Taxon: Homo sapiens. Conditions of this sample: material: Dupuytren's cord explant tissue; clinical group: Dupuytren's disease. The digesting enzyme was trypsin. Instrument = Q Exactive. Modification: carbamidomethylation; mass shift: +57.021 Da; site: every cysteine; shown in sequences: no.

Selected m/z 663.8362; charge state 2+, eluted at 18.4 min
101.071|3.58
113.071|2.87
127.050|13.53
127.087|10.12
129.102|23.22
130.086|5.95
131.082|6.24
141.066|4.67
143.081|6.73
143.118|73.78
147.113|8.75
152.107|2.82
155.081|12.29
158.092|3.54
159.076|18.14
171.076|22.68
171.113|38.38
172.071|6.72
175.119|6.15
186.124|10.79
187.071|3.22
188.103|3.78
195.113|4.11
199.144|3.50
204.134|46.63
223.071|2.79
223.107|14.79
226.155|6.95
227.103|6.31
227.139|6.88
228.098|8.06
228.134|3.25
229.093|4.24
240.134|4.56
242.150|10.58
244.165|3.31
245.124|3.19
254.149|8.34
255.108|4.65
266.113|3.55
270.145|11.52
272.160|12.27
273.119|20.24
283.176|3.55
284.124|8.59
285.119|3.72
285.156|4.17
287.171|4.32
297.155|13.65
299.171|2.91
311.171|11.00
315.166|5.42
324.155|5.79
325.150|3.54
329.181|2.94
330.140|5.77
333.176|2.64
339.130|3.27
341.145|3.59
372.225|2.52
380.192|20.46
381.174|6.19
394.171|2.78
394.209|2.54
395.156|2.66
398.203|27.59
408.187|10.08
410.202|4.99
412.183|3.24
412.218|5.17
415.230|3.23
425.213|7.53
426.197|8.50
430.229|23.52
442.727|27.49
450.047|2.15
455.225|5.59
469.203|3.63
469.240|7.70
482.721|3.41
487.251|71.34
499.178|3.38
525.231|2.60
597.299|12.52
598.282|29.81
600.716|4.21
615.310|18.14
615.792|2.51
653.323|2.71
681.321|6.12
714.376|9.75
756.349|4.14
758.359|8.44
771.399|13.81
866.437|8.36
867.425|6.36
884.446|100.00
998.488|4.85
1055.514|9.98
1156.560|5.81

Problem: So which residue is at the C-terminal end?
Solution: Lysine [K].

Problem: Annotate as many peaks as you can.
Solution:
- 884.446: y9
- 143.118: a2
- 487.251: y5
- 204.134: y2
- 171.113: b2
- 598.282: y6-NH3
- 398.203: int(P[Oxidation]GVQ)
- 442.727: y9 2+
- 430.229: y4
- 129.102: y1-H2O
- 171.076: int(P[Oxidation]G)
- 273.119: int(TGN)
- 159.076: int(TG)
- 615.310: y6
- 771.399: y8
- 597.299: y6-H2O
- 155.081: int(GP)
- 272.160: b3
- 270.145: int(P[Oxidation]GV)
- 311.171: b4-H2O
- 186.124: y2-H2O
- 127.087: int(GP-CO)
- 1055.514: y11
- 714.376: y7
- 147.113: y1
- 284.124: int(GPE)
- 426.197: b5-NH3
- 866.437: y9-H2O
- 254.149: b3-H2O
- 228.098: int(NP[Oxidation])
- 469.240: y5-H2O
- 425.213: b5-H2O
- 143.081: int(P[Oxidation]G-CO)
- 172.071: int(GN)
- 867.425: y9-NH3
- 227.103: int(PE)
- 131.082: int(TG-CO)
- 130.086: y1-NH3
- 1156.560: y12
- 455.225: int(P[Oxidation]GVQG)
- 315.166: y3-H2O
- 412.218: y4-H2O
- 998.488: y10
- 141.066: int(TG-H2O)
- 255.108: int(TGN-H2O)
- 285.156: int(GVQ)
- 285.119: int(GNP[Oxidation])
- 341.145: int(GPEG)
- 101.071: Q immonium
- 266.113: int(GPE-H2O)
- 244.165: a3
- 228.134: int(VQ)
- 412.183: int(QGPE)
- 187.071: int(EG)
- 329.181: b4
- 333.176: y3

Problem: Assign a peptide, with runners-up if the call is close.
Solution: GLTGNP[Oxidation]GVQGPEGK [strong, 90%]

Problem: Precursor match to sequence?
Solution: The theoretical value, m/z 663.8360, yields a relative error of +0.2 ppm.